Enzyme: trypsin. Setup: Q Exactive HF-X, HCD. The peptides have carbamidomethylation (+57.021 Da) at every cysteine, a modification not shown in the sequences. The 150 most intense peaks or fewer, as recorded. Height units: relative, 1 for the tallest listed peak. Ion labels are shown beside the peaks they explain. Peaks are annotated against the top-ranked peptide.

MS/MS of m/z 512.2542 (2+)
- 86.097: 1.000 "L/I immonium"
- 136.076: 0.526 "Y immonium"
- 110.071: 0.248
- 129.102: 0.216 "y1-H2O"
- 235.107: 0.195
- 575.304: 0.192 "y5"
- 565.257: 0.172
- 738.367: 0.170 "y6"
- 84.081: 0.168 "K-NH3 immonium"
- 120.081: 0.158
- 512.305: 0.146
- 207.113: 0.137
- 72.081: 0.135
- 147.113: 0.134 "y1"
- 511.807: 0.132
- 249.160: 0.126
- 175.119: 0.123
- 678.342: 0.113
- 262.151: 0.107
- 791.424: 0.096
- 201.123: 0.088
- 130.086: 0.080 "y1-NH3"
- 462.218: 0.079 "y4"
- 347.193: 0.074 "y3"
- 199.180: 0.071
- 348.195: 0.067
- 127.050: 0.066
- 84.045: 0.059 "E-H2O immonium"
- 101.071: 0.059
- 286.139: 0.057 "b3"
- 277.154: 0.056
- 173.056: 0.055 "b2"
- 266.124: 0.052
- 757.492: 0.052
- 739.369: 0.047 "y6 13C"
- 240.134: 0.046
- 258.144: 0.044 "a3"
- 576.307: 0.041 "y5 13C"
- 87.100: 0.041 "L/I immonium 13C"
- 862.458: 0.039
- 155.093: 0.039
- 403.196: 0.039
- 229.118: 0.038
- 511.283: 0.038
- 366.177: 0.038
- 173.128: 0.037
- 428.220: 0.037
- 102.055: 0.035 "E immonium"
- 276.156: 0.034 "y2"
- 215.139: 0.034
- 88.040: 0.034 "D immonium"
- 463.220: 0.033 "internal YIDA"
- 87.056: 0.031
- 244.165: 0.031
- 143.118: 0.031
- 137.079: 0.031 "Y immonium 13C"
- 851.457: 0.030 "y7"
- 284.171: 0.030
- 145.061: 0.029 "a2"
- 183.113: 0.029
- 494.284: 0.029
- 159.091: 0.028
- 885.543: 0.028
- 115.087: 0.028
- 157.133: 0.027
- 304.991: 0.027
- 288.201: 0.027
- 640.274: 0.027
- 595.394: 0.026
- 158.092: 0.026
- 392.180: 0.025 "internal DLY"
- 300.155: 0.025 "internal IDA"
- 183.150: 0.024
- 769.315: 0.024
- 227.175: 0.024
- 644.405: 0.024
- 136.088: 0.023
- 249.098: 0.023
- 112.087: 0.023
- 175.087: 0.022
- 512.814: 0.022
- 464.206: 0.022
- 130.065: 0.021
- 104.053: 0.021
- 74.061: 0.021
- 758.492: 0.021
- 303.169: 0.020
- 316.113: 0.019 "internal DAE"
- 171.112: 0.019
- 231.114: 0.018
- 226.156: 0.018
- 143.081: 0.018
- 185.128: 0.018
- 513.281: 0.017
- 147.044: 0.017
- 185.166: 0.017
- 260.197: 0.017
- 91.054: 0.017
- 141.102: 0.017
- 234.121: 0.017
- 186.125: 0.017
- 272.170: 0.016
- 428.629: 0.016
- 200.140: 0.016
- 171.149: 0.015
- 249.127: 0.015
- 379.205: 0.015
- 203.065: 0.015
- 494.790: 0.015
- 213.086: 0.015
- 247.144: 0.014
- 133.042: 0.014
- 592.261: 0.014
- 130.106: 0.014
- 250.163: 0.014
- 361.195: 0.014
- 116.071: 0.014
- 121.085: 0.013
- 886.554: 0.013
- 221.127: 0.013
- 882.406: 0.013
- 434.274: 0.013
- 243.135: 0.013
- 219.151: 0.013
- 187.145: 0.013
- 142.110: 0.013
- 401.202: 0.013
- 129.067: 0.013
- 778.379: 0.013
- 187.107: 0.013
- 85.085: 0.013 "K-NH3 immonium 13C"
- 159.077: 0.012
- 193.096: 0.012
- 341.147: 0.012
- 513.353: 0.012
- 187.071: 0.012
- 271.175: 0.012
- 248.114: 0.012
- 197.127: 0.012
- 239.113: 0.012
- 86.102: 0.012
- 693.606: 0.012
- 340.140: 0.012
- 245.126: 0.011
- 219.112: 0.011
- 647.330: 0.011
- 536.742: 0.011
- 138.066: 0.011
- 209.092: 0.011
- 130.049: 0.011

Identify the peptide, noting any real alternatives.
{"GDLYIDAEK": "99%"}

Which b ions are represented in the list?
b2 and b3.

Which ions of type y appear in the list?
y1, y2, y3, y4, y5, y6 and y7.